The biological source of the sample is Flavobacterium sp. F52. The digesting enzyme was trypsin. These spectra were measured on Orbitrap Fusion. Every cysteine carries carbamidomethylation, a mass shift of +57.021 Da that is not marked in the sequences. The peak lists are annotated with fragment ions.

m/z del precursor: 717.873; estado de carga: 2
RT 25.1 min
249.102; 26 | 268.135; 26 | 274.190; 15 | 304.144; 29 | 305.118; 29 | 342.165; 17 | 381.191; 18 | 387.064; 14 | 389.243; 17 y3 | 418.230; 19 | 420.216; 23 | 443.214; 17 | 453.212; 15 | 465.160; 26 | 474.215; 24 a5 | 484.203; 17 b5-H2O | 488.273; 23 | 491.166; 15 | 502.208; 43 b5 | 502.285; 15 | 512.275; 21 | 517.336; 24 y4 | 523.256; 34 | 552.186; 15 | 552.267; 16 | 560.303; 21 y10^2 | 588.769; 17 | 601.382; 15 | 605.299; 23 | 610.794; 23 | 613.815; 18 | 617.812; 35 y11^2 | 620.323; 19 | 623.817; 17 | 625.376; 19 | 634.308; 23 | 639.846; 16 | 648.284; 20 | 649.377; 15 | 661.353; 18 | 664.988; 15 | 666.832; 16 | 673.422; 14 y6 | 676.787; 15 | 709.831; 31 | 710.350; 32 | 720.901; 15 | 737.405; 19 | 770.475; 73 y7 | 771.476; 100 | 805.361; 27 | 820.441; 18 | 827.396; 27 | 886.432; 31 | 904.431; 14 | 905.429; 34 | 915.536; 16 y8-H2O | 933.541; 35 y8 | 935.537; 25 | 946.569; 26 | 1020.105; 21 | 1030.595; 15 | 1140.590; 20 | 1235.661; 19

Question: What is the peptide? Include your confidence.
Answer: SLDDAYPGVKLEK (prob. 0.99)

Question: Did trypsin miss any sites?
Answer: Cleavage was missed after K10, for a total of 1.

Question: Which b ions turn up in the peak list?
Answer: b5.

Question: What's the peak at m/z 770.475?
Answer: m/z 770.475 is labelled y7, which refers to the last 7 residues (PGVKLEK), charge 1+.